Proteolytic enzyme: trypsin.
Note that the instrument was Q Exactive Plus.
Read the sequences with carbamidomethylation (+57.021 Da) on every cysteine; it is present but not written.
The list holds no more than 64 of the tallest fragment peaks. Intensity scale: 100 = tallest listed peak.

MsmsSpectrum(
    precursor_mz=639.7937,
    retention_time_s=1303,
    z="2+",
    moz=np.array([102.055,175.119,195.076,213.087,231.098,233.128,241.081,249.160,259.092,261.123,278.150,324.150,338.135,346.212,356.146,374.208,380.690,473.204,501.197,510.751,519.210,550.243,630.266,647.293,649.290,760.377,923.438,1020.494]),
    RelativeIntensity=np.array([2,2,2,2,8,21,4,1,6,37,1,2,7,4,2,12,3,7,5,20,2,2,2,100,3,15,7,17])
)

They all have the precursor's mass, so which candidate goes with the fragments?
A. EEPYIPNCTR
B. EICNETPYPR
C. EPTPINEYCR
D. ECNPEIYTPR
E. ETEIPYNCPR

(A)
Matched b and y ions: 12 for A, 1 for B, 1 for C, 1 for D and 2 for E.

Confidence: 0.99
Fragment annotation: a1 = 102.055, y1 = 175.119, a2 = 231.098, PY-CO internal = 233.128, b2-H2O = 241.081, b2 = 259.092, PY internal = 261.123, y5++ = 324.150, b3-H2O = 338.135, b3 = 356.146, PYI internal = 374.208, y6++ = 380.690, b4-H2O = 501.197, y8++ = 510.751, b4 = 519.210, y4 = 550.243, y5-NH3 = 630.266, y5 = 647.293, y6 = 760.377, y7 = 923.438, y8 = 1020.494